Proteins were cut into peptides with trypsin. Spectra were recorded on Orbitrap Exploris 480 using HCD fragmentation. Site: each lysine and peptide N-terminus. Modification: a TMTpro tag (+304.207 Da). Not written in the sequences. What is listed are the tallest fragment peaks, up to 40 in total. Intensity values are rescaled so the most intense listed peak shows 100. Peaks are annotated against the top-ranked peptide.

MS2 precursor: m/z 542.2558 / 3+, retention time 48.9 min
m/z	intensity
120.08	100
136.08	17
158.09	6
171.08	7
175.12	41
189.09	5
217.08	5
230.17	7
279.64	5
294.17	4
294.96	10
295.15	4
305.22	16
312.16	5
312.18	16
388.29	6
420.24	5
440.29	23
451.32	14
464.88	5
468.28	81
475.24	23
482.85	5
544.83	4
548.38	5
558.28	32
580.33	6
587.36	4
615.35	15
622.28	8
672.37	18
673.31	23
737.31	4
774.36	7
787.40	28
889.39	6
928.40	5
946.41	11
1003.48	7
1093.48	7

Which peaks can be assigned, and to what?
175.12 y1; 312.18 y2; 475.24 y3; 622.28 y4; 737.31 y5; 468.28 b1; 615.35 b2; 672.37 b3; 787.40 b4; 1003.48 b6; 158.09 y1-NH3; 294.17 y2-H2O; 295.15 y2-NH3; 558.28 y4-CH4SO; 673.31 y5-CH4SO; 774.36 y6-CH4SO; 889.39 y7-CH4SO; 946.41 y8-CH4SO; 1093.48 y9-CH4SO; 440.29 a1; 587.36 a2; 189.09 internal-DT-CO; 217.08 internal-DT; 120.08 Imm-F; 136.08 Imm-Y; 305.22 cleaved tag

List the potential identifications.
YFGDTDM[Oxidation]YHR
P(correct): 0.99